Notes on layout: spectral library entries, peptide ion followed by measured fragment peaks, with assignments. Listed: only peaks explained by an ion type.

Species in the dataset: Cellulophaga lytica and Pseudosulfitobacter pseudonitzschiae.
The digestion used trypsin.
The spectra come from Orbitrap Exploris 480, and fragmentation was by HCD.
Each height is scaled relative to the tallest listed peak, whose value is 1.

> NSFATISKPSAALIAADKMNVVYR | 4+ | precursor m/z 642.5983
1279.688|0.135 y_11; 1166.599|0.337 y_10; 1095.564|0.241 y_9; 1024.535|0.238 y_8; 967.532|0.356 y_18²⁺; 924.010|0.126 y_17²⁺; 909.504|0.140 y_7; 859.968|1.000 y_16²⁺
789.437|0.255 y_22³⁺; 781.402|0.331 y_6; 740.413|0.304 y_21³⁺; 716.734|0.235 y_20³⁺; 696.888|0.099 y_12²⁺; 650.364|0.177 y_5; 640.345|0.311 y_11²⁺; 583.803|0.459 y_10²⁺
573.649|0.122 y_16³⁺; 548.284|0.218 y_9²⁺; 455.253|0.151 y_7²⁺; 440.248|0.123 PSAAL internal; 349.151|0.246 b_3; 331.139|0.127 b_3-H2O; 216.134|0.280 SK internal; 202.082|0.318 b_2
174.087|0.356 a_2; 120.081|0.543 imm. F
ID confidence: high, 99%

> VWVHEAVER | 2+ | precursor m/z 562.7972
839.440|0.960 y_7; 740.370|1.000 y_6; 603.307|0.469 y_5; 513.262|0.377 y_8²⁺; 474.267|0.256 y_4; 420.224|0.399 y_7²⁺; 370.688|0.641 y_6²⁺; 286.155|0.578 b_2
258.162|0.356 a_2; 175.119|0.197 y_1; 110.072|0.176 imm. H
ID confidence: high, 99%

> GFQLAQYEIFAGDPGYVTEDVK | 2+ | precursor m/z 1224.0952
1802.842|0.056 y_16; 1639.796|0.094 y_15; 1510.747|0.109 y_14; 1397.661|0.259 y_13; 1250.591|0.240 y_12; 1179.555|0.272 y_11; 1122.535|0.074 y_10; 1050.527|0.080 b_9
1007.504|1.000 y_9; 937.445|0.137 b_8; 910.457|0.040 y_8; 808.394|0.093 b_7; 690.371|0.104 y_6; 645.335|0.094 b_6; 591.298|0.214 y_5; 517.281|0.163 b_5
500.249|0.045 b_5-NH3; 490.257|0.048 y_4; 489.283|0.051 a_5; 446.240|0.124 b_4; 421.172|0.035 QYE internal; 389.219|0.036 FQL internal; 361.208|0.049 y_3; 333.156|0.307 b_3
313.188|0.054 QLA internal; 276.135|0.052 FQ internal; 246.181|0.049 y_2; 242.151|0.036 QL internal; 205.098|0.042 b_2; 177.102|0.044 a_2; 120.081|0.040 imm. F; 101.071|0.121 imm. Q
ID confidence: high, 99%

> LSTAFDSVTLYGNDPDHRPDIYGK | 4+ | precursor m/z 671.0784
1197.603|0.206 y_10; 1082.015|0.174 y_19²⁺ isotope; 1081.522|0.105 y_19²⁺; 1024.002|0.100 y_18²⁺; 985.523|0.261 y_8; 930.950|0.461 y_16²⁺; 922.446|0.094 b_9; 904.438|0.093 b_9-H2O
880.426|0.280 y_15²⁺; 823.883|1.000 y_14²⁺; 815.376|0.102 y_14-NH3²⁺; 814.881|0.077 y_14-H2O²⁺; 742.351|0.802 y_13²⁺; 733.839|0.067 y_13-NH3²⁺; 722.334|0.093 b_7; 713.839|0.120 y_12²⁺
704.326|0.075 b_7-H2O; 692.362|0.099 y_6; 656.817|0.070 y_11²⁺; 599.304|0.457 y_10²⁺; 549.926|0.107 y_14³⁺ isotope; 549.590|0.093 y_14³⁺; 493.265|0.197 y_8²⁺; 480.284|0.092 y_4
450.163|0.136 YGND internal; 367.199|0.109 y_3; 284.161|0.102 b_3-H2O; 215.139|0.078 TL internal; 204.135|0.078 y_2; 201.124|0.165 b_2; 187.144|0.173 TL-CO internal; 173.129|0.176 a_2
173.092|0.081 TA internal; 145.097|0.098 TA-CO internal; 136.076|0.450 imm. Y; 120.081|0.152 imm. F
ID confidence: high, 99%

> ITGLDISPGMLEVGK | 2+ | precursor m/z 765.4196
1315.695|0.350 y_13; 1145.588|0.556 y_11; 1030.559|0.281 y_10; 917.476|1.000 y_9; 830.445|0.993 y_8; 733.397|0.077 y_7; 627.318|0.085 PGMLEV internal; 545.330|0.098 y_5
528.248|0.105 PGMLE internal; 500.272|0.302 b_5; 482.261|0.143 b_5-H2O; 472.278|0.118 a_5; 432.245|0.101 y_4; 387.189|0.297 TGLD internal; 303.203|0.080 y_3; 286.141|0.124 GLD internal
272.160|0.180 b_3; 254.150|0.291 b_3-H2O; 215.139|0.281 b_2; 204.134|0.104 y_2; 187.144|0.233 a_2; 129.102|0.098 y_1-H2O
ID confidence: high, 99%

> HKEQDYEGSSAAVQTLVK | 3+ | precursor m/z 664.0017
1060.607|0.247 y_11; 930.420|0.101 b_7; 916.553|0.244 y_9; 829.526|0.264 y_8; 801.365|0.103 b_6; 758.478|0.498 y_7; 687.444|0.262 y_6; 638.295|0.110 b_5
588.377|0.165 y_5; 572.247|0.112 b_10-H2O²⁺; 494.219|0.125 b_8²⁺; 460.317|0.100 y_4; 401.187|0.117 b_6²⁺; 147.113|0.250 y_1; 136.076|0.432 imm. Y; 130.087|0.105 y_1-NH3
129.102|1.000 y_1-H2O; 110.071|0.210 imm. H; 102.055|0.115 imm. E
ID confidence: high, 99%